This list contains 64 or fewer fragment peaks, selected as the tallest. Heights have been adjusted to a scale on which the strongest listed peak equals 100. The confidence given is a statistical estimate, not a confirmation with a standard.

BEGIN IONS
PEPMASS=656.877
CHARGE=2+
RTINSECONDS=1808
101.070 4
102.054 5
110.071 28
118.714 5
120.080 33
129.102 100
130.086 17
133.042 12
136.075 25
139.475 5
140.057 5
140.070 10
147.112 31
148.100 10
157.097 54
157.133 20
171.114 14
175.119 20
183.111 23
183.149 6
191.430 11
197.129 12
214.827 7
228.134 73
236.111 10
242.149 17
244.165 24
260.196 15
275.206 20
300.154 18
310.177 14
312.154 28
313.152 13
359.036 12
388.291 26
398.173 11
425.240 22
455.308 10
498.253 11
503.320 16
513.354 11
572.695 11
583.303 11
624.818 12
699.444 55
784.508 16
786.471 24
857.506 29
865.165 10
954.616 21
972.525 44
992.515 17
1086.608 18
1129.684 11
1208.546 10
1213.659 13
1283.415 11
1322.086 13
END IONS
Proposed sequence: VGALDASPVDLKK (0.99)
Mods: none
Theoretical neutral mass: 1311.7398 Da
Bond coverage: 11 of 12
Observed mass: 1311.739 Da
Fragment matches: {"129.102": "a2", "130.086": "y1-17", "147.112": "y1", "157.097": "b2", "197.129": "internal-PV", "228.134": "b3", "242.149": "internal-GAL", "275.206": "y2", "300.154": "internal-ALD", "312.154": "internal-PVD", "388.291": "y3", "425.240": "internal-PVDL", "503.320": "y4", "699.444": "y6", "786.471": "y7", "857.506": "y8", "972.525": "y9", "1213.659": "y12"}

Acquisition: Peptide fragmentation: HCD. These are synthetic peptides, not a digest.